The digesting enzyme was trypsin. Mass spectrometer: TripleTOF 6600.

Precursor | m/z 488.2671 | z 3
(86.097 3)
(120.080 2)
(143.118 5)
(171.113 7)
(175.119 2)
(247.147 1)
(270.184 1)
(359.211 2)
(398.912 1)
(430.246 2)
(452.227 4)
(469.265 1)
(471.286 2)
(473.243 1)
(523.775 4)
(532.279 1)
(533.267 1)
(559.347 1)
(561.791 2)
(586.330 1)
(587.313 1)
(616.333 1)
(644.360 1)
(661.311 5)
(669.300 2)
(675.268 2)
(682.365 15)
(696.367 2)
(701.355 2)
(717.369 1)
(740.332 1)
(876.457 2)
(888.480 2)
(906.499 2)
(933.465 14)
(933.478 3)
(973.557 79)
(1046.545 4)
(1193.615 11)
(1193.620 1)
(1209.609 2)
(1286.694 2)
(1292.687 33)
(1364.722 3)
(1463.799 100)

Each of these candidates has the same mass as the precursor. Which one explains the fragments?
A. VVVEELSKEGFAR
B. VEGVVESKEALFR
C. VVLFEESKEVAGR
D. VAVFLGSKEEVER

Selected: D, VAVFLGSKEEVER. b and y ions with a match: 2 for A, 2 for B, 4 for C and 12 for D.

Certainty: confident, 99%
What each peak is: [(86.10, "imm L/I"), (120.08, "imm F"), (143.12, "a2"), (171.11, "b2"), (175.12, "y1"), (270.18, "b3"), (523.78, "y9++"), (532.28, "y4"), (661.31, "y5"), (682.37, "y12++"), (876.46, "y7"), (933.47, "y8"), (1046.55, "y9"), (1193.62, "y10"), (1292.69, "y11")]